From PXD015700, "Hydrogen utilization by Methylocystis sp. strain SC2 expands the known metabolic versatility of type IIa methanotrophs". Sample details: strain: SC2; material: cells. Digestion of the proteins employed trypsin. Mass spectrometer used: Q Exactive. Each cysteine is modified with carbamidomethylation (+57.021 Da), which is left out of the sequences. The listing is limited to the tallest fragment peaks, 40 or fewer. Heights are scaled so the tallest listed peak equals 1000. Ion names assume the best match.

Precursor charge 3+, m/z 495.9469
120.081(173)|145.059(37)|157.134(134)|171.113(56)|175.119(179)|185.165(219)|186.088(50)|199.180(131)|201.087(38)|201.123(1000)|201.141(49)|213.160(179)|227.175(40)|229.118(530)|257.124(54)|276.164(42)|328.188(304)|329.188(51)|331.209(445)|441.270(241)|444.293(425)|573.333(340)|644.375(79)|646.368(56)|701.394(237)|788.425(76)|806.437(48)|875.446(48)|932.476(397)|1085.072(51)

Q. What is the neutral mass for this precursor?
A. A neutral mass of 1484.819 Da follows from (m/z − 1.00728) × 3.

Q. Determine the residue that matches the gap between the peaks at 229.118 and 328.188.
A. Gap: 99.070 | Match: valine (V) | Residue mass: 99.068

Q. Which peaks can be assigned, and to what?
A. int GS = 145.059, int IG = 171.113, y1 = 175.119, int IV-CO = 185.165, int LI-CO = 199.180, int AE = 201.087, a2 = 201.123, int IV = 213.160, int LI = 227.175, b2 = 229.118, b3 = 328.188, y3 = 331.209, b4 = 441.270, y4 = 444.293, y5 = 573.333, y6 = 644.375, y7 = 701.394, y8 = 788.425, y10 = 932.476

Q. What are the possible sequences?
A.
  DIVLIGSSGAELGVR (99%)